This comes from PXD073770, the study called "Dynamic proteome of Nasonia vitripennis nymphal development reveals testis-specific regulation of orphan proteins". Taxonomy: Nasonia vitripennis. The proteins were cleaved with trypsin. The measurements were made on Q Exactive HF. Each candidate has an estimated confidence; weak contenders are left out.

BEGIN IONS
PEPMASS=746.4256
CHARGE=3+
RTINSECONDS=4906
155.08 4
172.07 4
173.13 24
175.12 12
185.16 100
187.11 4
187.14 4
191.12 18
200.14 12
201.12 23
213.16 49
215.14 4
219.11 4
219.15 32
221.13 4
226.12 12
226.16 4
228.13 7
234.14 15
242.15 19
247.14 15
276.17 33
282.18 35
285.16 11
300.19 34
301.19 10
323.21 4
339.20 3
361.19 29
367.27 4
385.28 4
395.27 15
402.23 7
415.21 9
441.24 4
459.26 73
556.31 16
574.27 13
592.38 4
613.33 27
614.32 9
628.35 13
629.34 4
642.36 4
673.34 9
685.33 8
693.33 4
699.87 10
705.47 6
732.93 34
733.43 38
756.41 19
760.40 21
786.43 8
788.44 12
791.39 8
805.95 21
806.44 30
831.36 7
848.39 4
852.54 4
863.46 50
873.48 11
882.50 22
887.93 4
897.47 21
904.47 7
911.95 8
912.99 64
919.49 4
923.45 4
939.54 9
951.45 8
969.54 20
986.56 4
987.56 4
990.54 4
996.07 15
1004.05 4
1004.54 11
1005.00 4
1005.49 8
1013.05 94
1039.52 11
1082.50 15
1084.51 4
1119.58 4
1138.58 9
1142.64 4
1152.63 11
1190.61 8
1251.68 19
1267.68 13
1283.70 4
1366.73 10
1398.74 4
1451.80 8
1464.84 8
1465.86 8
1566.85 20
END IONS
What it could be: {"LVSIVDVIDQNRVLVDGPASK": "fairly high, 90%"}
Precursor error: +5.5 ppm | Matched intensity: 50% | Bond coverage: 14 of 20 | Protein match: Large ribosomal subunit protein eL14 (A0A7M7QFP8) | Species: Nasonia vitripennis | Measured neutral mass: 2236.255 Da | Order taken from the database: L1-V2, Q10-V13, P18-A19, S20-K21
Fragment matches: 155.08 int. GP; 173.13 int. SI-CO; 185.16 a2; 187.11 int. VS; 201.12 int. SI; 213.16 b2; 221.13 y5-H2O++; 226.12 int. GPA; 234.14 y2; 282.18 b3-H2O; 300.19 b3; 395.27 b4-H2O; 402.23 y4; 441.24 y5-H2O; 459.26 y5; 574.27 y6; 642.36 y12++; 673.34 y7; 699.87 y13++; 756.41 y14++; 786.43 y8; 805.95 y15++; 863.46 y16++; 904.47 y17-NH3++; 912.99 y17++; 969.54 y18++; 1004.05 y19-H2O++; 1004.54 y19-NH3++; 1013.05 y19++; 1283.70 y12; 1398.74 y13; 1451.80 b13